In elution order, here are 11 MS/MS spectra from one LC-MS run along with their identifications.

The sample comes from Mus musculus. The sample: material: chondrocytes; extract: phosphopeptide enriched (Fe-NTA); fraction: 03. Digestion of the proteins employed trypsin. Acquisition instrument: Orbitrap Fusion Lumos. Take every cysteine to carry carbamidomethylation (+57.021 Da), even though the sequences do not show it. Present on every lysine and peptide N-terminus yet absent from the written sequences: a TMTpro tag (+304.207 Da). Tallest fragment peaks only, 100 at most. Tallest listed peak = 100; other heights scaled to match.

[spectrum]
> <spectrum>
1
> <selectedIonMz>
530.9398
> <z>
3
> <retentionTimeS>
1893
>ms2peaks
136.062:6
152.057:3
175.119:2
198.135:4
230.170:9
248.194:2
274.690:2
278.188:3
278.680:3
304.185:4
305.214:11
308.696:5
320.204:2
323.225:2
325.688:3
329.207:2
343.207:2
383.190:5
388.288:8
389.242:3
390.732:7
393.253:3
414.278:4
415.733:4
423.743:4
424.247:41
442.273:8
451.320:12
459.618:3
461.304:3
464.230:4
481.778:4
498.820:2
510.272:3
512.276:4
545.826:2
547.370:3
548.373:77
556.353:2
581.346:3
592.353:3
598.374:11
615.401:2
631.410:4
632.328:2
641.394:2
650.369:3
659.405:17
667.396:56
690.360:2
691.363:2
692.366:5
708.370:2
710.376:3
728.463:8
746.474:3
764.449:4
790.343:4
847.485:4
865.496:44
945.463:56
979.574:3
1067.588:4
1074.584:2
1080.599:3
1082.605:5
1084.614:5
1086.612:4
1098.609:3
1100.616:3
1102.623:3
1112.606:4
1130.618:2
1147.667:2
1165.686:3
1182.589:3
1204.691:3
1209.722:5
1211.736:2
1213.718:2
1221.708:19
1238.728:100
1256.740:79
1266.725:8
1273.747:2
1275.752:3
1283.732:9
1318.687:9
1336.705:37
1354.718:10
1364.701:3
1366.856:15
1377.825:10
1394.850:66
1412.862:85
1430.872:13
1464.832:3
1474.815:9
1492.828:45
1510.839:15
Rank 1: HRS[+79.9663]PT[+79.9663]PK (99%)
Mass error: -0.1 ppm; From protein: Serine/arginine repetitive matrix protein 2 (Srrm2, Q8BTI8)
Marked peaks: [(274.690, "y2(2+)"), (305.214, "tag ion"), (383.190, "b3(2+)"), (414.278, "a1"), (442.273, "b1"), (451.320, "y1"), (548.373, "y2"), (581.346, "b2-NH3"), (598.374, "b2"), (631.410, "y3-H3PO4"), (667.396, "b3-H3PO4"), (728.463, "y4-H3PO4"), (764.449, "b4-H3PO4"), (945.463, "b5-H3PO4")]

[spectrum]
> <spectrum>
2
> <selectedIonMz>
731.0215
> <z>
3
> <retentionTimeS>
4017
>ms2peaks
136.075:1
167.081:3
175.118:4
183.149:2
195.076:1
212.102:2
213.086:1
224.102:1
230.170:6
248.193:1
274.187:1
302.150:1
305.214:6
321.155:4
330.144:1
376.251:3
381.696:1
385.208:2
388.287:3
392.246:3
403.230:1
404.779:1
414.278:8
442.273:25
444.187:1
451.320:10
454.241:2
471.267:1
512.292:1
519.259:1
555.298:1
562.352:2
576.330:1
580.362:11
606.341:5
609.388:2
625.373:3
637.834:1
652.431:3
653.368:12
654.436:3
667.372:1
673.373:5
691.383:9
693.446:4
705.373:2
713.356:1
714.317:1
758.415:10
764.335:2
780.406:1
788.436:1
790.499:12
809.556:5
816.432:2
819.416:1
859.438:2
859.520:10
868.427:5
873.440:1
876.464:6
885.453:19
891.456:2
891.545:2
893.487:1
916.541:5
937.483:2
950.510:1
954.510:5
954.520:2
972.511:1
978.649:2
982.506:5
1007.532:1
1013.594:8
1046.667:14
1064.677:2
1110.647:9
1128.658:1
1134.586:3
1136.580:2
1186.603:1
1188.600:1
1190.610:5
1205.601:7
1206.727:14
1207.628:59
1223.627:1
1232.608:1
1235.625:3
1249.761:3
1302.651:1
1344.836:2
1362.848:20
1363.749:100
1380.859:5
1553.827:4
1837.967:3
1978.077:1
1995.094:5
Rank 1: HPNYS[+79.9663]PPGS[+79.9663]PIEK (99%)
Mass error: +0.8 ppm; From protein: Zinc finger transcription factor Trps1 (Trps1, Q925H1)
Marked peaks: [(136.075, "Imm-Y"), (305.214, "tag ion"), (414.278, "a1"), (442.273, "b1"), (451.320, "y1"), (562.352, "y2-H2O"), (580.362, "y2"), (625.373, "a3"), (653.368, "b3"), (693.446, "y3"), (788.436, "a4"), (790.499, "y4"), (816.432, "b4"), (859.520, "y5-H3PO4"), (885.453, "b5-H3PO4"), (916.541, "y6-H3PO4"), (982.506, "b6-H3PO4"), (1013.594, "y7-H3PO4"), (1110.647, "y8-H3PO4"), (1136.580, "b8-H3PO4"), (1190.610, "y8-H2O")]

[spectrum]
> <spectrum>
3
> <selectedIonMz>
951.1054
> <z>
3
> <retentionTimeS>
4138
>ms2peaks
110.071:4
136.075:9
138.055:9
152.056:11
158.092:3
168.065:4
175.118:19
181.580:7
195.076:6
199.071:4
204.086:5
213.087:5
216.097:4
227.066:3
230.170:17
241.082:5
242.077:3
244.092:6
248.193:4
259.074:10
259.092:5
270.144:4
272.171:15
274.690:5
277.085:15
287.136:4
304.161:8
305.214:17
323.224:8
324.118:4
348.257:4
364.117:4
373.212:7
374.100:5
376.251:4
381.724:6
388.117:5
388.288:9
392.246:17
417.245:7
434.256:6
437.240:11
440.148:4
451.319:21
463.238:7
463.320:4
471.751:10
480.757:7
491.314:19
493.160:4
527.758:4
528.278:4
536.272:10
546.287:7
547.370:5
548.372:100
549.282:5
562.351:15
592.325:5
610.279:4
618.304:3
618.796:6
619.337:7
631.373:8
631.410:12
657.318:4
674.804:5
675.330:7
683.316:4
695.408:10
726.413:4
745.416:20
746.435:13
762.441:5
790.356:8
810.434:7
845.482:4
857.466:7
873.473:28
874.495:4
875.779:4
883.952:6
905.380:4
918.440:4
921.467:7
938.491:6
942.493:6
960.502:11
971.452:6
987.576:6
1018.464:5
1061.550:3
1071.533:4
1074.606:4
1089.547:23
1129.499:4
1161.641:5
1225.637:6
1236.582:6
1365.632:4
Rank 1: SVAS[+79.9663]NQSEM[+15.9949]EYSSLQDM[+15.9949]PK (99%)
Mass error: -0.2 ppm; From protein: Cell cycle and apoptosis regulator protein 2 (Ccar2, Q8VDP4)
Marked peaks: [(136.075, "Imm-Y"), (216.097, "internal QS"), (244.092, "internal QD"), (259.074, "internal EM[+15.9949]-H2O"), (274.690, "y2(2+)"), (277.085, "internal EM[+15.9949]"), (305.214, "tag ion"), (364.117, "internal SEM[+15.9949]"), (392.246, "b1"), (440.148, "internal M[+15.9949]EY"), (451.319, "y1"), (463.320, "a2"), (491.314, "b2"), (493.160, "internal SEM[+15.9949]E"), (548.372, "y2"), (562.351, "b3"), (631.373, "b4-H3PO4"), (631.410, "y3-CH4SO"), (695.408, "y3"), (745.416, "b5-H3PO4"), (746.435, "y4-CH4SO"), (810.434, "y4"), (873.473, "b6-H3PO4"), (874.495, "y5-CH4SO"), (918.440, "prec-H3PO4(3+)"), (921.467, "y5-NH3"), (938.491, "y5"), (960.502, "b7-H3PO4"), (971.452, "b6"), (987.576, "y6-CH4SO"), (1074.606, "y7-CH4SO"), (1089.547, "b8-H3PO4"), (1161.641, "y8-CH4SO"), (1225.637, "y8"), (1236.582, "b9-H3PO4"), (1365.632, "b10-H3PO4")]

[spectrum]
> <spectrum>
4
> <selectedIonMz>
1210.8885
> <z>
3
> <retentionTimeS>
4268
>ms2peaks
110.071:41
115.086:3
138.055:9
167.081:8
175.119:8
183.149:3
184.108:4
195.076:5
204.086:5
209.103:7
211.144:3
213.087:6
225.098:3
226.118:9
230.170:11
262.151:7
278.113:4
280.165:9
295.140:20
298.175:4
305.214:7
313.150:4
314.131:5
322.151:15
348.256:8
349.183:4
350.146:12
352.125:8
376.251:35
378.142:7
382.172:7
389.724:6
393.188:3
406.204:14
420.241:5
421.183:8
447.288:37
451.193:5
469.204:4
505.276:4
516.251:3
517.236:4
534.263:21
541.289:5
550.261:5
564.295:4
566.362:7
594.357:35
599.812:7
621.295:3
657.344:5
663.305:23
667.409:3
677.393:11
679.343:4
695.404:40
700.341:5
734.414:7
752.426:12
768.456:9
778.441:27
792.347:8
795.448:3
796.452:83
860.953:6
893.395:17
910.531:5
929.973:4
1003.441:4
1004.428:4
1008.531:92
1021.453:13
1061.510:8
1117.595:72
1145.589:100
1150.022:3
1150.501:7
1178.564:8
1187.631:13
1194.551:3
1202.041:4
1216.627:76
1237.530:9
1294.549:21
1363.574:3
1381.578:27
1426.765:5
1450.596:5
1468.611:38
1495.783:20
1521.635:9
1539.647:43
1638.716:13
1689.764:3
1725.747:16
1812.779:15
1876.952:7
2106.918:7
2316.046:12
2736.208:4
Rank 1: AAFTTPDHAPLS[+79.9663]PQSSVASSGSEQTEEQGSSR (99%)
Mass error: -0.2 ppm; From protein: Protein Smaug homolog 2 (Samd4b, Q80XS6)
Marked peaks: [(110.071, "Imm-H"), (175.119, "y1"), (183.149, "internal PL-CO"), (209.103, "internal HA"), (211.144, "internal PL"), (213.087, "internal PD"), (226.118, "internal PQ"), (262.151, "y2"), (295.140, "internal PQS-H2O"), (305.214, "tag ion"), (313.150, "internal PQS"), (348.256, "a1"), (349.183, "y3"), (350.146, "internal PDH"), (376.251, "b1"), (378.142, "internal PLS[+79.9663]"), (406.204, "y4"), (421.183, "internal PDHA"), (447.288, "b2"), (451.193, "internal TPDH"), (516.251, "y5-H2O"), (517.236, "y5-NH3"), (534.263, "y5"), (564.295, "b8-H2O(2+)"), (566.362, "a3"), (594.357, "b3"), (599.812, "b9-H2O(2+)"), (657.344, "b10(2+)"), (663.305, "y6"), (667.409, "a4"), (677.393, "b4-H2O"), (695.404, "b4"), (768.456, "a5"), (778.441, "b5-H2O"), (792.347, "y7"), (796.452, "b5"), (860.953, "b14-H3PO4(2+)"), (893.395, "y8"), (1003.441, "y9-H2O"), (1004.428, "y9-NH3"), (1008.531, "b7"), (1021.453, "y9"), (1117.595, "a8"), (1145.589, "b8"), (1150.501, "y10"), (1194.551, "y24-H3PO4(2+)"), (1216.627, "b9"), (1237.530, "y11"), (1294.549, "y12"), (1363.574, "y13-H2O"), (1381.578, "y13"), (1426.765, "b11"), (1450.596, "y14-H2O"), (1468.611, "y14"), (1495.783, "b12-H3PO4"), (1521.635, "y15-H2O"), (1539.647, "y15"), (1638.716, "y16"), (1725.747, "y17"), (1812.779, "y18"), (2106.918, "y21-H3PO4")]

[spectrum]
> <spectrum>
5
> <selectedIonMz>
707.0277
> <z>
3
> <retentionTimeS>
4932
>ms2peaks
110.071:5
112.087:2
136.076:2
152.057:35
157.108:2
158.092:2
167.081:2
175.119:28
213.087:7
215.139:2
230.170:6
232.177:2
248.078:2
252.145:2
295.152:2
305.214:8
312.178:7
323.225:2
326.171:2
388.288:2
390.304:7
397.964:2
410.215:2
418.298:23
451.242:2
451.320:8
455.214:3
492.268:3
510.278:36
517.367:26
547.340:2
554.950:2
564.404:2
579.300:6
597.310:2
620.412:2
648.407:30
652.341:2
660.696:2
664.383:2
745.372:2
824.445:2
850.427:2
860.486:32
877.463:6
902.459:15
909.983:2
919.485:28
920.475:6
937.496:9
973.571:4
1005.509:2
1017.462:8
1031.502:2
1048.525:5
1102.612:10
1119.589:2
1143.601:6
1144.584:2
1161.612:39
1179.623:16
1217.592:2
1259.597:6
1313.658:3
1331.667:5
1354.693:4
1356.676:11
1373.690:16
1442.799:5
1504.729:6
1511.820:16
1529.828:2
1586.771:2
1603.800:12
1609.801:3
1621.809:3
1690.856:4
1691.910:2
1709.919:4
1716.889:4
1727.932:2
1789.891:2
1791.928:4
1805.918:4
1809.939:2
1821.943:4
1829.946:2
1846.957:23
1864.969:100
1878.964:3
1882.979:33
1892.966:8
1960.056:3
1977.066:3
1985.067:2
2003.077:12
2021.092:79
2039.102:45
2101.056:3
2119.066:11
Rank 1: IVMPDLEPSRS[+79.9663]PTHR (95%)
Mass error: -0.2 ppm; From protein: NK-tumor recognition protein (Nktr, P30415)
Marked peaks: [(110.071, "Imm-H"), (112.087, "Imm-R-NH3"), (157.108, "y1-H2O"), (158.092, "y1-NH3"), (175.119, "y1"), (213.087, "internal PD"), (295.152, "y2-NH3"), (305.214, "tag ion"), (312.178, "y2"), (326.171, "internal PDL"), (390.304, "a1"), (418.298, "b1"), (455.214, "internal PDLE"), (492.268, "y4-H2O"), (510.278, "y4"), (517.367, "b2"), (579.300, "y5-H3PO4"), (620.412, "a3"), (648.407, "b3"), (860.486, "b5"), (919.485, "y8-H3PO4"), (973.571, "b6"), (1017.462, "y8"), (1048.525, "y9-H3PO4"), (1102.612, "b7"), (1161.612, "y10-H3PO4"), (1259.597, "y10"), (1373.690, "y12-H3PO4"), (1442.799, "b10"), (1504.729, "y13-H3PO4"), (1511.820, "b11-H3PO4"), (1603.800, "y14-H3PO4"), (1609.801, "b11"), (1709.919, "b13-H3PO4"), (1789.891, "b13-H2O"), (2119.066, "prec")]

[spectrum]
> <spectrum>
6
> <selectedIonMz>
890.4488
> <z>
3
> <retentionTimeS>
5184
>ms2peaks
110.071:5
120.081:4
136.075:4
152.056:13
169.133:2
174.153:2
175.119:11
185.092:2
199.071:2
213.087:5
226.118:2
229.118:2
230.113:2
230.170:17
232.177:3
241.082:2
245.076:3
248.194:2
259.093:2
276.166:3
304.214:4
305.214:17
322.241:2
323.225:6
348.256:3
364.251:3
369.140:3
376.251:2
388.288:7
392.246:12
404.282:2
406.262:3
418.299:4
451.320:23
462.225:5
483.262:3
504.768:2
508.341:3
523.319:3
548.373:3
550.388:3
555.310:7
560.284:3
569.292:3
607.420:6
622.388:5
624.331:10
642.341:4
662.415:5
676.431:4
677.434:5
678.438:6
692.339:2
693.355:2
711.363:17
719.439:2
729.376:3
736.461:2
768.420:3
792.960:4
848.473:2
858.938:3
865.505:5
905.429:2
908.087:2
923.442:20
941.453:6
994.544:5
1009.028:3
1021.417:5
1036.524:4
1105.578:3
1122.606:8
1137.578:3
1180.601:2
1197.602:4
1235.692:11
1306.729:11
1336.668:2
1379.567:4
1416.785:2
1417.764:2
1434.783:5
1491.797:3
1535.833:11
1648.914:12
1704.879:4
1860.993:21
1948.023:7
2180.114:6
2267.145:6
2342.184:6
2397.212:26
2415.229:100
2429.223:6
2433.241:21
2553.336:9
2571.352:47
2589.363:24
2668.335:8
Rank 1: SYSS[+79.9663]PDITQALQEEEKR (95%)
Mass error: +0.1 ppm; From protein: Ubiquitin carboxyl-terminal hydrolase 8 (Usp8, Q80U87)
Marked peaks: [(136.075, "Imm-Y"), (175.119, "y1"), (304.214, "y2(2+)"), (305.214, "tag ion"), (364.251, "a1"), (392.246, "b1"), (555.310, "b2"), (607.420, "y2"), (624.331, "b3-H2O"), (642.341, "b3"), (711.363, "b4-H3PO4"), (719.439, "y3-NH3"), (736.461, "y3"), (768.420, "y10(2+)"), (848.473, "y4-NH3"), (865.505, "y4"), (923.442, "b6-H3PO4"), (994.544, "y5"), (1009.028, "y15-H3PO4(2+)"), (1021.417, "b6"), (1036.524, "b7-H3PO4"), (1105.578, "y6-NH3"), (1122.606, "y6"), (1137.578, "b8-H3PO4"), (1235.692, "y7"), (1306.729, "y8"), (1336.668, "b10-H3PO4"), (1416.785, "y9-H2O"), (1417.764, "y9-NH3"), (1434.783, "y9"), (1535.833, "y10"), (1648.914, "y11"), (1860.993, "y13"), (2180.114, "y16-H3PO4")]

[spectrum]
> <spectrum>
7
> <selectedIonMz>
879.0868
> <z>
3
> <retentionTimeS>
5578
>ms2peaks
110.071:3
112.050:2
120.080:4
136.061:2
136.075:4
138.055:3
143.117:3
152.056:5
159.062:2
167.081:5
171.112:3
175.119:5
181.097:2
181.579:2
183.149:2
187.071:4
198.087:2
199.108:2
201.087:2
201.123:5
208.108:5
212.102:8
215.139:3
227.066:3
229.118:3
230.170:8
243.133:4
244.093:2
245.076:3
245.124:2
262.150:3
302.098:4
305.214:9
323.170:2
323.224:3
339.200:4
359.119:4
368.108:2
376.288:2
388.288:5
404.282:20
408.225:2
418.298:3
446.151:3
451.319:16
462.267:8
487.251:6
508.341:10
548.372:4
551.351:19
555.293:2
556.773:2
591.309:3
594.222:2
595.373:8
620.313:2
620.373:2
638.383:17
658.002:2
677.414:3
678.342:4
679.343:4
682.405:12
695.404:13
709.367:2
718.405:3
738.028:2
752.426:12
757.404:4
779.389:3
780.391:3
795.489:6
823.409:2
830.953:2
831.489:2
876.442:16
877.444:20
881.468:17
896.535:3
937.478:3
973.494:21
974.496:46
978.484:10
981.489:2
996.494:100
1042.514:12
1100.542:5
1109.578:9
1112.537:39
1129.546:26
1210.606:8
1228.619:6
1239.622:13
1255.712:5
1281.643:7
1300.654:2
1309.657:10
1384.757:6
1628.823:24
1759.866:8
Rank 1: VFSGGEDLEAVSS[+79.9663]PPTSESLSR (95%)
Mass error: -0.0 ppm; From protein: Ribosomal protein S6 kinase delta-1 (Rps6kc1, Q8BLK9)
Marked peaks: [(120.080, "Imm-F"), (143.117, "internal AV-CO"), (171.112, "internal AV"), (175.119, "y1"), (181.097, "internal PT-H2O"), (187.071, "internal GE"), (199.108, "internal PT"), (201.087, "internal EA"), (201.123, "internal SL"), (215.139, "internal LE-CO"), (227.066, "internal ED-H2O"), (229.118, "internal DL"), (243.133, "internal LE"), (244.093, "internal GGE"), (245.076, "internal ED"), (245.124, "y2-NH3"), (262.150, "y2"), (302.098, "internal GED"), (305.214, "tag ion"), (359.119, "internal GGED"), (376.288, "a1"), (404.282, "b1"), (462.267, "y4"), (487.251, "y9(2+)"), (551.351, "b2"), (591.309, "y5"), (620.373, "b3-H2O"), (638.383, "b3"), (678.342, "y6"), (695.404, "b4"), (752.426, "b5"), (779.389, "y7"), (876.442, "y8"), (881.468, "b6"), (973.494, "y9"), (978.484, "b7-H2O"), (996.494, "b7"), (1042.514, "y10-H3PO4"), (1109.578, "b8"), (1129.546, "y11-H3PO4"), (1228.619, "y12-H3PO4"), (1309.657, "b10")]

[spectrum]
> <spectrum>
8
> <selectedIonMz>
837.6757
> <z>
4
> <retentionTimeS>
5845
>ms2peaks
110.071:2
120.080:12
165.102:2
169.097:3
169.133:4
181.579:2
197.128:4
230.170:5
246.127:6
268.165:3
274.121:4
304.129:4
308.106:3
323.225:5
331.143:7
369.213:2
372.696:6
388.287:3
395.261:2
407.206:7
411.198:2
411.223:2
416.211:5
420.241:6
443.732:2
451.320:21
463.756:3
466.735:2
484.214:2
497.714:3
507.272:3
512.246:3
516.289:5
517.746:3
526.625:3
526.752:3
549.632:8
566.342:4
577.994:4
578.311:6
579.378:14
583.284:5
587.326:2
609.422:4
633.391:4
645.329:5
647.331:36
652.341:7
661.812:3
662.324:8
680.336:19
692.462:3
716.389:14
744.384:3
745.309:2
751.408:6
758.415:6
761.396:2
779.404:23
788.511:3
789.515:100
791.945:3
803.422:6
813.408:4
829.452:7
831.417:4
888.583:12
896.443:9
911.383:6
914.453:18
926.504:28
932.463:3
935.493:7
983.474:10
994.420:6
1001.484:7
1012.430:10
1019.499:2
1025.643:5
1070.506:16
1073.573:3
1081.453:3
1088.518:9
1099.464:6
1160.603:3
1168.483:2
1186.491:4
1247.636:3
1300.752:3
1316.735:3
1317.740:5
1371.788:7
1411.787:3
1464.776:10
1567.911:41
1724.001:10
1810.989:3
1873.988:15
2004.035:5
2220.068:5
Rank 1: DSAS[+79.9663]PSTSSFCLGVPVATSSHVPIQK (99%)
Mass error: -0.9 ppm; From protein: Cullin-4B (Cul4b, A2A432)
Marked peaks: [(110.071, "Imm-H"), (120.080, "Imm-F"), (169.133, "internal VP-CO"), (197.128, "internal VP"), (246.127, "internal CL-CO"), (268.165, "internal PVA"), (274.121, "internal CL"), (308.106, "internal FC"), (331.143, "internal CLG"), (369.213, "internal PVAT"), (395.261, "y4(2+)"), (411.198, "internal SSHV"), (420.241, "b1"), (451.320, "y1"), (507.272, "b2"), (578.311, "b3"), (579.378, "y2"), (647.331, "b4-H3PO4"), (692.462, "y3"), (744.384, "b5-H3PO4"), (745.309, "b4"), (789.515, "y4"), (831.417, "b6-H3PO4"), (888.583, "y5"), (911.383, "b6-H2O"), (932.463, "b7-H3PO4"), (1012.430, "b7-H2O"), (1019.499, "b8-H3PO4"), (1025.643, "y6"), (1099.464, "b8-H2O"), (1186.491, "b9-H2O"), (1300.752, "y9"), (1371.788, "y10"), (1567.911, "y12"), (1724.001, "y14")]

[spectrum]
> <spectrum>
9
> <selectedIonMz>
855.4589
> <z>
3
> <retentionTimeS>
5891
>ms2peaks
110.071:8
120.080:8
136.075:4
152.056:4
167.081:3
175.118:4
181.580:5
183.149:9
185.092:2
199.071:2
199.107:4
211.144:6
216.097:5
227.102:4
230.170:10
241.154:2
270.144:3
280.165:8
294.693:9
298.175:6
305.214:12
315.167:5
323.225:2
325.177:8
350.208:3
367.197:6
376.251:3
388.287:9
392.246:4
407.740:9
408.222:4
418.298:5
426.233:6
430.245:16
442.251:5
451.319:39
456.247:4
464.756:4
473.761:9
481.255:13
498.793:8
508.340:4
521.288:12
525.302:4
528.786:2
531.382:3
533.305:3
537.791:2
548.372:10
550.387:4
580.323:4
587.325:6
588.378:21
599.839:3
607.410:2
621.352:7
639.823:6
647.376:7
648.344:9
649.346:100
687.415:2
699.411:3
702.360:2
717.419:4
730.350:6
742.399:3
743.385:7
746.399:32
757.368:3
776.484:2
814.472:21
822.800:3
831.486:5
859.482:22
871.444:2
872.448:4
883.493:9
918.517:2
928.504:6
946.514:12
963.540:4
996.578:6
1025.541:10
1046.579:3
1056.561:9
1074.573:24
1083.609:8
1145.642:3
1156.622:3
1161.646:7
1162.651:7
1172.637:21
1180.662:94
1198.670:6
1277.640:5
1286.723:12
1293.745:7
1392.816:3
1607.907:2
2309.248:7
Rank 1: SEQPLSQVLPSLS[+79.9663]PEHK (99%)
Mass error: +0.2 ppm; From protein: Serine/arginine repetitive matrix protein 2 (Srrm2, Q8BTI8)
Marked peaks: [(110.071, "Imm-H"), (167.081, "internal PS-H2O"), (183.149, "internal PL-CO"), (185.092, "internal PS"), (199.107, "internal PE-CO"), (211.144, "internal PL"), (216.097, "internal SQ"), (227.102, "internal PE"), (280.165, "internal PLS-H2O"), (294.693, "y2(2+)"), (298.175, "internal PLS"), (305.214, "tag ion"), (315.167, "internal SQV"), (350.208, "y3-H2O(2+)"), (392.246, "b1"), (407.740, "y4(2+)"), (426.233, "internal QPLS"), (442.251, "y5-H3PO4(2+)"), (451.319, "y1"), (498.793, "y6-H3PO4(2+)"), (521.288, "b2"), (525.302, "internal PLSQV"), (588.378, "y2"), (621.352, "a3"), (639.823, "y8(2+)"), (647.376, "y9-H3PO4(2+)"), (649.346, "b3"), (699.411, "y3-H2O"), (717.419, "y3"), (746.399, "b4"), (814.472, "y4"), (822.800, "prec-H3PO4(3+)"), (831.486, "a5"), (859.482, "b5"), (883.493, "y5-H3PO4"), (918.517, "a6"), (928.504, "b6-H2O"), (946.514, "b6"), (996.578, "y6-H3PO4"), (1046.579, "a7"), (1056.561, "b7-H2O"), (1074.573, "b7"), (1083.609, "y7-H3PO4"), (1156.622, "b8-NH3"), (1180.662, "y8-H3PO4"), (1286.723, "b9"), (1293.745, "y9-H3PO4"), (1392.816, "y10-H3PO4"), (1607.907, "y12-H3PO4")]

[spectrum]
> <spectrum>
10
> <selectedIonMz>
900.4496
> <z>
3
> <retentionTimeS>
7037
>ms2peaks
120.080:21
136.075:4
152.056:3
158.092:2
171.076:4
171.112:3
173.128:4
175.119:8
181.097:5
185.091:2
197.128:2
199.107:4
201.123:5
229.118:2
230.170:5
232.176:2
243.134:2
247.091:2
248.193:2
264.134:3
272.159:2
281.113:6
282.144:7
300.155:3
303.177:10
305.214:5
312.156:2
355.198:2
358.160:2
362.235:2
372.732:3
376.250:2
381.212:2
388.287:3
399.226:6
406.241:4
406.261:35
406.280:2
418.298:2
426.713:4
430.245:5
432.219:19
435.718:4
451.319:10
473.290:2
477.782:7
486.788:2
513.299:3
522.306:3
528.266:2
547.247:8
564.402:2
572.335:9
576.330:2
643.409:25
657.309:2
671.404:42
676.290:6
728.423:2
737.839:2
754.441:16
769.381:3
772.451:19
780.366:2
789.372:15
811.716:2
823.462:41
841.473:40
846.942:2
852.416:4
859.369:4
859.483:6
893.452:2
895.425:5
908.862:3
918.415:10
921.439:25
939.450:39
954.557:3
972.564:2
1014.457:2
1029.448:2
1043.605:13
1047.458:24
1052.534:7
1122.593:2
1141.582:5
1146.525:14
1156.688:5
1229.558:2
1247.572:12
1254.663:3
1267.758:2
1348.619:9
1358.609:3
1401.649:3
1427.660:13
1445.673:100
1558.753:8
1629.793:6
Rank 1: TPS[+79.9663]VTSLALPTTVEELEDEGAR (98%)
Mass error: -0.2 ppm; From protein: U3 small nucleolar RNA-associated protein 14 homolog A (Utp14a, Q640M1)
Marked peaks: [(158.092, "y1-NH3"), (171.112, "internal PT-CO"), (173.128, "internal VT-CO"), (175.119, "y1"), (181.097, "internal PT-H2O"), (199.107, "internal PT"), (201.123, "internal VT"), (229.118, "internal VE"), (243.134, "internal EL"), (272.159, "internal SLA"), (282.144, "internal PTT-H2O"), (300.155, "internal PTT"), (303.177, "y3"), (305.214, "tag ion"), (358.160, "internal VEE"), (399.226, "internal PTTV"), (406.261, "b1"), (432.219, "y4"), (528.266, "internal PTTVE"), (547.247, "y5"), (572.335, "b3-H3PO4"), (657.309, "internal PTTVEE"), (671.404, "b4-H3PO4"), (676.290, "y6"), (769.381, "b4"), (772.451, "b5-H3PO4"), (789.372, "y7"), (852.416, "b5-H2O"), (859.483, "b6-H3PO4"), (918.415, "y8"), (939.450, "b6-H2O"), (972.564, "b7-H3PO4"), (1029.448, "y9-H2O"), (1043.605, "b8-H3PO4"), (1047.458, "y9"), (1052.534, "b7-H2O"), (1141.582, "b8"), (1146.525, "y10"), (1156.688, "b9-H3PO4"), (1229.558, "y11-H2O"), (1247.572, "y11"), (1254.663, "b9"), (1348.619, "y12"), (1427.660, "y13-H2O"), (1445.673, "y13"), (1558.753, "y14"), (1629.793, "y15")]

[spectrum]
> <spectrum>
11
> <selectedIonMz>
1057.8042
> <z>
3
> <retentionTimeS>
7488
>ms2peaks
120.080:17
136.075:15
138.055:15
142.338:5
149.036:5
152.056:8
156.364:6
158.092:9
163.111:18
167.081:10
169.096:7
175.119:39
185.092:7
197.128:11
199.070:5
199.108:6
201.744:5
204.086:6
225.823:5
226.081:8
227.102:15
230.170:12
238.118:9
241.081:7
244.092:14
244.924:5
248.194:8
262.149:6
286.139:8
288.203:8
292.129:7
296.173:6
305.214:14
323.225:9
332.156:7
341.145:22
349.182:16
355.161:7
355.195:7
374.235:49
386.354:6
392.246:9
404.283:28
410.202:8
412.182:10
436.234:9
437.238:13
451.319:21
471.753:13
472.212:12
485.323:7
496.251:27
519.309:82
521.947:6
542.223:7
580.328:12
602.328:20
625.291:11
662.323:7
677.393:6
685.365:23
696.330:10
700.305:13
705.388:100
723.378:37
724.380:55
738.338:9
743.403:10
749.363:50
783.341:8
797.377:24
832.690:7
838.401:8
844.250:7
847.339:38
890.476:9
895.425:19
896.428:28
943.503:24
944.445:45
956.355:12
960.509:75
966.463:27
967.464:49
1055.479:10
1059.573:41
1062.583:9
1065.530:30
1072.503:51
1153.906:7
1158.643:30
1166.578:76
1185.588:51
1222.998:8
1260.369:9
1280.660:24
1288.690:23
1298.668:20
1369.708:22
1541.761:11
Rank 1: S[+79.9663]PMM[+15.9949]PENAENEGDALLQFTAEFSSR (99%)
Mass error: +0.3 ppm; From protein: FAS-associated factor 1 (Faf1, P54731)
Marked peaks: [(120.080, "Imm-F"), (158.092, "y1-NH3"), (175.119, "y1"), (244.092, "internal GDA"), (262.149, "y2"), (305.214, "tag ion"), (332.156, "y3-NH3"), (341.145, "internal PEN"), (349.182, "y3"), (412.182, "internal PENA"), (472.212, "b1"), (496.251, "y4"), (602.328, "b3-H3PO4"), (625.291, "y5"), (696.330, "y6"), (700.305, "b3"), (749.363, "b4-H3PO4"), (783.341, "b4-CH4SO"), (797.377, "y7"), (847.339, "b4"), (944.445, "y8"), (1055.479, "y9-NH3"), (1072.503, "y9"), (1185.588, "y10"), (1280.660, "y11-H2O"), (1298.668, "y11"), (1369.708, "y12"), (1541.761, "y14")]